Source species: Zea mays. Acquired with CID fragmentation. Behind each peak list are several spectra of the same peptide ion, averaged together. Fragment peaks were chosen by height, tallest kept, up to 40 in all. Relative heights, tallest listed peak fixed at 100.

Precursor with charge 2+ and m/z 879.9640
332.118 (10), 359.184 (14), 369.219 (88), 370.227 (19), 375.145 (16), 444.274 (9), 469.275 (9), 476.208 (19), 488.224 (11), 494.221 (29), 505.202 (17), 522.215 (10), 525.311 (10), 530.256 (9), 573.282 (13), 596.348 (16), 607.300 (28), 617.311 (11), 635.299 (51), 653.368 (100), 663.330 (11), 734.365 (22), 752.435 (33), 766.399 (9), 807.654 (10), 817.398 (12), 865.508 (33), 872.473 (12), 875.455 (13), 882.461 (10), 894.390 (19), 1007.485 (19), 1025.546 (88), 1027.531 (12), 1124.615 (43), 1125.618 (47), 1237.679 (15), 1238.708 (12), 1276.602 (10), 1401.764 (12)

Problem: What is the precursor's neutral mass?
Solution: It comes to 1757.913 Da, via (m/z − 1.00728) × 2.

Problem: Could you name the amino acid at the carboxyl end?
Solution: Arginine [R].

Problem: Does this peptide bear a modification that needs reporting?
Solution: Affirmative: carbamidomethylation on C8.

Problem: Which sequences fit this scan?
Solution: ATDSFLVC(+57.02)LVGAGVPPR - 0.99

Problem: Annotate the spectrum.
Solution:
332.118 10 ?
359.184 14 ?
369.219 88 y3
370.227 19 y3 isotope
375.145 16 b4
444.274 9 ?
469.275 9 ?
476.208 19 ?
488.224 11 ?
494.221 29 a5
505.202 17 ?
522.215 10 b5
525.311 10 y5
530.256 9 ?
573.282 13 ?
596.348 16 y6
607.300 28 a6
617.311 11 ?
635.299 51 b6
653.368 100 y7
663.330 11 ?
734.365 22 b7
752.435 33 y8
766.399 9 ?
807.654 10 ?
817.398 12 ?
865.508 33 y9
872.473 12 ?
875.455 13 ?
882.461 10 ?
894.390 19 b8
1007.485 19 b9
1025.546 88 y10
1027.531 12 ?
1124.615 43 y11
1125.618 47 y11 isotope
1237.679 15 ?
1238.708 12 ?
1276.602 10 ?
1401.764 12 ?

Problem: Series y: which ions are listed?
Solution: y3, y5, y6, y7, y8, y9, y10 and y11.

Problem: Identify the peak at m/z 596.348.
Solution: At m/z 596.348: y6, corresponding to the last 6 residues (AGVPPR), charge 1+.